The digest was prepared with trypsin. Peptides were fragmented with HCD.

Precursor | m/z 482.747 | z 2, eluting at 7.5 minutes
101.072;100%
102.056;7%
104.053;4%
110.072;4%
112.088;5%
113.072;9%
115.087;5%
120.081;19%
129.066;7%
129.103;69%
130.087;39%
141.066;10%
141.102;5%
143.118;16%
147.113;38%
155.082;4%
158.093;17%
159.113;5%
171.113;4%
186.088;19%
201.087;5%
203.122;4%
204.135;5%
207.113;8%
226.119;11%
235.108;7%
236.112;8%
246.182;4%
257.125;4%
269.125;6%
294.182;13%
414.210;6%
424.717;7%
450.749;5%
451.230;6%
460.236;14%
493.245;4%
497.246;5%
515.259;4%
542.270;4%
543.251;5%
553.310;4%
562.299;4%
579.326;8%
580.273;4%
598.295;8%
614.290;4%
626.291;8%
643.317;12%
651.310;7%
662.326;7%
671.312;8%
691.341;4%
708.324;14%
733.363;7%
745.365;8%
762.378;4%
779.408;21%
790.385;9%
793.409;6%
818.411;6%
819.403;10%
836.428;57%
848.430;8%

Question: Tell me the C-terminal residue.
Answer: K (lysine).

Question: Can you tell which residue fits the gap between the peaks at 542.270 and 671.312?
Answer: The gap comes to 129.042. The residue that fits is glutamate (E), residue mass 129.043.

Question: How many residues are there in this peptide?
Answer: The peptide is 8 residues long.

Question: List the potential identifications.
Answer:
* [Carbamidomethyl]-AGAEREFK: very likely

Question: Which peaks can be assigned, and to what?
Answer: [(101.072, "a1"), (102.056, "immonium E"), (112.088, "immonium R-NH3"), (120.081, "immonium F"), (129.066, "b1"), (129.103, "y1-H2O"), (130.087, "y1-NH3"), (147.113, "y1"), (158.093, "a2"), (186.088, "b2"), (201.087, "int AE"), (257.125, "b3"), (294.182, "y2"), (414.210, "int GAER"), (542.270, "b5"), (562.299, "y4-NH3"), (579.326, "y4"), (643.317, "a6"), (671.312, "b6"), (691.341, "y5-NH3"), (762.378, "y6-NH3"), (779.408, "y6"), (818.411, "y7-H2O"), (819.403, "y7-NH3"), (836.428, "y7")]

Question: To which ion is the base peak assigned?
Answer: Assignment for m/z 101.072: a1, i.e. the first residue (A), charge 1+, minus CO.

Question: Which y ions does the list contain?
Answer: y1, y2, y4, y6 and y7.

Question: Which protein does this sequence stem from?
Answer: ADP/ATP translocase 2 (Slc25a5, P51881), residues 148 to 155.

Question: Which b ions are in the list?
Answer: b1, b2, b3, b5 and b6.